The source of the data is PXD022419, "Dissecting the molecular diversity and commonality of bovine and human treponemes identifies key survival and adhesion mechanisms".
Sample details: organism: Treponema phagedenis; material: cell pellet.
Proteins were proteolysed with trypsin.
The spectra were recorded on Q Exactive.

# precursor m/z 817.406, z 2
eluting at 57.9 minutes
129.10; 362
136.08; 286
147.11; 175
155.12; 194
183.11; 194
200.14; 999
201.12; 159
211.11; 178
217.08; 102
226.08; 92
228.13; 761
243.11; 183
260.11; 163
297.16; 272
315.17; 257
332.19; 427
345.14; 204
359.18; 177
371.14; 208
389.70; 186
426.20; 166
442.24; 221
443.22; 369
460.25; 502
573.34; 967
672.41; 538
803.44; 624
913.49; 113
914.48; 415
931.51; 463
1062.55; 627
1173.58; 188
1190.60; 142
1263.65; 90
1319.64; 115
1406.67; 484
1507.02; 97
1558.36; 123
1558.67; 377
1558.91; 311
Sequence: NLSEQMQMVIQNAK (prob. 0.99)
Calculated mass: 1632.7964 Da | Observed mass: 1632.797 Da
Fragment annotation:
- y1-H2O, 129.10
- y1, 147.11
- a2, 200.14
- y2-NH3, 201.12
- b2-NH3, 211.11
- int(SE), 217.08
- b2, 228.13
- int(QN), 243.11
- int(QM), 260.11
- b3-H2O, 297.16
- b3, 315.17
- y3, 332.19
- int(SEQ), 345.14
- int(QMV), 359.18
- b4-H2O, 426.20
- y4-H2O, 442.24
- y4-NH3, 443.22
- y4, 460.25
- y5, 573.34
- y6, 672.41
- y7, 803.44
- y8-NH3, 914.48
- y8, 931.51
- y9, 1062.55
- y10-NH3, 1173.58
- y10, 1190.60
- y11, 1319.64
- y12, 1406.67